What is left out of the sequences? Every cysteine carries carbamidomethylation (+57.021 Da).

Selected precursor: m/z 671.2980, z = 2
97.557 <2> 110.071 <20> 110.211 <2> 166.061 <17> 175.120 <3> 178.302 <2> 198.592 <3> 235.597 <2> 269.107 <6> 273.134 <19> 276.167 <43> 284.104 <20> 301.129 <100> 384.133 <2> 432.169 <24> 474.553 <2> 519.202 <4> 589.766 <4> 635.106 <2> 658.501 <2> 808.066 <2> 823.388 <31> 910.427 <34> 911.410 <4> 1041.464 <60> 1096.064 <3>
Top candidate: YHMSPFSTDTR - 99%
PTMs: none
Cleavages seen: 6 of 10
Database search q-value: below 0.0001
From protein: Exosome complex component Rrp41 (ecx1, A0A060HEZ9)
Residues: 76-86
Observed mass: 1340.581 Da
Stretches of unproven order: P5-D9
Fragment assignments: {"301.13": "b2", "1041.46": "y9", "276.17": "y2", "910.43": "y8", "823.39": "y7", "432.17": "b3", "110.07": "Imm-H", "273.13": "a2", "269.11": "int HM", "589.77": "y10^2", "519.20": "b4", "175.12": "y1"}

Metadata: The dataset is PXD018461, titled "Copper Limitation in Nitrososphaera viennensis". Sample origin: Nitrososphaera viennensis EN76. The sample: strain: EN76; material: cells; treatment: copper limitation (TETA chelator); time: 13 days; extract: TRIzol protein extract. Protein cleavage by trypsin. Instrument of acquisition: Q Exactive Plus. Peaks come from MaxQuant's processed lists, in which most multiply charged fragments are given as 1+.